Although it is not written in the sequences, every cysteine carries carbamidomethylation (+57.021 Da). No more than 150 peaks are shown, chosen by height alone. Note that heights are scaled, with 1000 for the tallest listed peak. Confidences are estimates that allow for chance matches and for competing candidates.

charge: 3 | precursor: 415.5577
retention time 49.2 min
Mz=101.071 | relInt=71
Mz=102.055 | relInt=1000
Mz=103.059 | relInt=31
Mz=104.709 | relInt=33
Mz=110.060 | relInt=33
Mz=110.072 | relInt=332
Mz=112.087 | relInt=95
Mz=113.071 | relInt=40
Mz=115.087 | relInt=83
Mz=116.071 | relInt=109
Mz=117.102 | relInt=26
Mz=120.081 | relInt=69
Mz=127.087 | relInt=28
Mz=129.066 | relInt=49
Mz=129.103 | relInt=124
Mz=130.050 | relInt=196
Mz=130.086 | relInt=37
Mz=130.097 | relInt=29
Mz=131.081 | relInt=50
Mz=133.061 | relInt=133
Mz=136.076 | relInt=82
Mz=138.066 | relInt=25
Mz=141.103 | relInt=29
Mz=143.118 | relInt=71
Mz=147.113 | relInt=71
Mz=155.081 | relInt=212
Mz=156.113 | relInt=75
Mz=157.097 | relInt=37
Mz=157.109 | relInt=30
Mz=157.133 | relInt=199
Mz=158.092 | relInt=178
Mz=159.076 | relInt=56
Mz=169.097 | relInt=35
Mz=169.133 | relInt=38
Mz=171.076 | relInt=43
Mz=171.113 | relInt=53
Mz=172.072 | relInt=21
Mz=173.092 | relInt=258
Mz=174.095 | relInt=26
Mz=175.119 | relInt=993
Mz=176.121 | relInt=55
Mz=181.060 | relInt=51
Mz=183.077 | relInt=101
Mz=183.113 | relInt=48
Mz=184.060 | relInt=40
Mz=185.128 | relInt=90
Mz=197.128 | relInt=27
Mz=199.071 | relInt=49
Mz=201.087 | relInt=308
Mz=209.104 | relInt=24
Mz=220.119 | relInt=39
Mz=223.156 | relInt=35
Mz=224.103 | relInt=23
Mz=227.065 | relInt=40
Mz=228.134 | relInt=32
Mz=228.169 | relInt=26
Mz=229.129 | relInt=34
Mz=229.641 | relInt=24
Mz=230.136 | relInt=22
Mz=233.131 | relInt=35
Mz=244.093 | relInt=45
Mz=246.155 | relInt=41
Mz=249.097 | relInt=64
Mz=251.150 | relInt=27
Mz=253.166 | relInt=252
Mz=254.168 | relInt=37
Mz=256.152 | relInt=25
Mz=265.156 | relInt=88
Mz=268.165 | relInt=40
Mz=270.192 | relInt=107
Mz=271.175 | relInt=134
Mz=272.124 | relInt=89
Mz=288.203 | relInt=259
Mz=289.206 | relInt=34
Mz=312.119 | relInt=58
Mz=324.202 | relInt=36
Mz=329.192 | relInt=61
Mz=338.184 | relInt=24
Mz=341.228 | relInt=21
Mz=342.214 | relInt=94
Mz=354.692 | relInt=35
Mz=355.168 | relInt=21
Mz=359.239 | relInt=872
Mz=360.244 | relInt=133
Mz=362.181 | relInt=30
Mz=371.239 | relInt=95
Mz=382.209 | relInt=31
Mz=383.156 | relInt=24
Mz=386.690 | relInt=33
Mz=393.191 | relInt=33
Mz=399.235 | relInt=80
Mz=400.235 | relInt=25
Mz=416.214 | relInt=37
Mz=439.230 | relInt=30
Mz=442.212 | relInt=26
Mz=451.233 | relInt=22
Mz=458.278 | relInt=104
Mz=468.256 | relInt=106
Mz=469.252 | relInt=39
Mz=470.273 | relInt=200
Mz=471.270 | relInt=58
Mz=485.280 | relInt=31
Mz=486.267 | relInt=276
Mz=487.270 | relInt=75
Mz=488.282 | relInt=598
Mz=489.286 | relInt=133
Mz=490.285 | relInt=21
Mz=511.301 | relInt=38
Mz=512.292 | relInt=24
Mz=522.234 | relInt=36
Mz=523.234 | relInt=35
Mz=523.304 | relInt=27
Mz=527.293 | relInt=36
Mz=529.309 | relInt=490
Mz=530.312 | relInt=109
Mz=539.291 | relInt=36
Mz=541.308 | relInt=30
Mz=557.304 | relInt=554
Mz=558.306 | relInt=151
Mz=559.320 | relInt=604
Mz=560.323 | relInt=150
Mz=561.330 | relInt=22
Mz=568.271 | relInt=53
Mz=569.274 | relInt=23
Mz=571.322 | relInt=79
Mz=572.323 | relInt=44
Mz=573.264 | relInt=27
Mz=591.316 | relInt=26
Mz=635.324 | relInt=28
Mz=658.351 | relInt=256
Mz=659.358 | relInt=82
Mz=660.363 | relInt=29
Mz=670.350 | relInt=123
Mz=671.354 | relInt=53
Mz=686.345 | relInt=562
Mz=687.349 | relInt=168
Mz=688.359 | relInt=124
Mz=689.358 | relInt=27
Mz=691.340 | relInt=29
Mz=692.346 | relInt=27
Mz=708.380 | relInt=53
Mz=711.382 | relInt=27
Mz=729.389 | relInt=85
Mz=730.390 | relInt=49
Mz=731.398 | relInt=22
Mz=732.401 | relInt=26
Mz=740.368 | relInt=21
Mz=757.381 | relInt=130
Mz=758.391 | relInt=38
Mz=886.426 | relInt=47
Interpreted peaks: 102.055 (imm E); 103.059 (imm E isotope); 112.087 (imm R-NH3); 127.087 (b2-NH3²⁺); 131.081 (internal SA-CO); 157.109 (y1-H2O); 157.133 (internal AI-CO); 158.092 (y1-NH3); 159.076 (internal SA); 173.092 (internal AE-CO); 174.095 (internal AE-CO isotope); 175.119 (y1); 176.121 (y1 isotope); 183.077 (internal AE-H2O); 185.128 (internal AI); 201.087 (internal AE); 253.166 (b2-NH3); 254.168 (b2-NH3 isotope); 270.192 (b2); 271.175 (y2-NH3); 272.124 (internal AEA); 288.203 (y2); 289.206 (y2 isotope); 341.228 (y3-H2O); 342.214 (y3-NH3); 359.239 (y3); 360.244 (y3 isotope); 371.239 (a3); 382.209 (b3-NH3); 399.235 (b3); 400.235 (b3 isotope); 468.256 (b4-H2O); 470.273 (y4-H2O); 486.267 (b4); 487.270 (b4 isotope); 488.282 (y4); 489.286 (y4 isotope); 490.285 (y4 2nd isotope); 529.309 (a5); 530.312 (a5 isotope); 539.291 (b5-H2O); 541.308 (y5-H2O); 557.304 (b5); 558.306 (b5 isotope); 559.320 (y5); 560.323 (y5 isotope); 561.330 (y5 2nd isotope); 658.351 (a6); 659.358 (a6 isotope); 660.363 (a6 2nd isotope); 670.350 (y6-H2O); 671.354 (y6-H2O isotope); 686.345 (b6); 687.349 (b6 isotope); 729.389 (a7); 730.390 (a7 isotope); 731.398 (a7 2nd isotope); 757.381 (b7); 758.391 (b7 isotope); 886.426 (b8)
Match: LRESAEAEAIR
Est. probability: 0.99
Lower-ranked matches: n/a
Precursor mass error: -0.6 ppm
Intensity explained: 71%
Taxon: Bordetella bronchiseptica
Precursor neutral mass: 1243.651 Da
Stretches of unproven order: L1-R2

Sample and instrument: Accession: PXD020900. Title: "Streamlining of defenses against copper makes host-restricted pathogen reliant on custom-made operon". Origin (species): Bordetella bronchiseptica. Experimental condition: material: cells; medium: Stainer-Scholte medium. The proteins were cleaved with trypsin. The mass spectrometer used for acquisition was Q Exactive.